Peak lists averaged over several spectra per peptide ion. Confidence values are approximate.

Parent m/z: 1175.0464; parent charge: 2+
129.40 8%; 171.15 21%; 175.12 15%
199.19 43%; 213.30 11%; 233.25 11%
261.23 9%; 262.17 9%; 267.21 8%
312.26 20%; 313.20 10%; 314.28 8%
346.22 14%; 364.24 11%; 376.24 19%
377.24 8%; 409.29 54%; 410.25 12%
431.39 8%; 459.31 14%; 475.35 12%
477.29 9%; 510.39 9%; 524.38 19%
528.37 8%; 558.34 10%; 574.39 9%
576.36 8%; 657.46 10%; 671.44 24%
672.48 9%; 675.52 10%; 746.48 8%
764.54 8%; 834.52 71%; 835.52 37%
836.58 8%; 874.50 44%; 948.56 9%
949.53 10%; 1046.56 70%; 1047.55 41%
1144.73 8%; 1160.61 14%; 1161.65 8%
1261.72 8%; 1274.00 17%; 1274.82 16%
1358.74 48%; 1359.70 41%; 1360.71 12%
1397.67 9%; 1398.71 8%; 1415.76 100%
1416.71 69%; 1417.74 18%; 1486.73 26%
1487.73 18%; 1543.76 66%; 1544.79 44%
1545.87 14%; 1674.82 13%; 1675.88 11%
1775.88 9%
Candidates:
  VVLFDTMGAGPTNPDYFDFSR	99%
Chemical formula: C107H153N25O33S
Monoisotopic mass: 2348.0783 Da
Share of listed intensity explained: 74%
Marked peaks:
* 175.12 = y1
* 262.17 = y2
* 409.29 = y3
* 524.38 = y4
* 671.44 = y5
* 834.52 = y6
* 949.53 = y7
* 1046.56 = y8
* 1160.61 = y9
* 1261.72 = y10
* 1358.74 = y11
* 1415.76 = y12
* 1486.73 = y13
* 1543.76 = y14
* 1674.82 = y15
* 1775.88 = y16
* 199.19 = b2
* 312.26 = b3
* 459.31 = b4
* 574.39 = b5
* 675.52 = b6
* 1397.67 = y12-H2O
* 657.46 = b6-H2O
* 171.15 = a2
* 431.39 = a4
* 410.25 = y3 M+1
* 672.48 = y5 M+1
* 835.52 = y6 M+1
* 1047.55 = y8 M+1
* 1359.70 = y11 M+1
* 1416.71 = y12 M+1
* 1487.73 = y13 M+1
* 1544.79 = y14 M+1
* 1675.88 = y15 M+1

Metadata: The sample was taken from Zea mays. The technique used to fragment the peptides was HCD. Fragment m/z values are accurate only to about 0.5.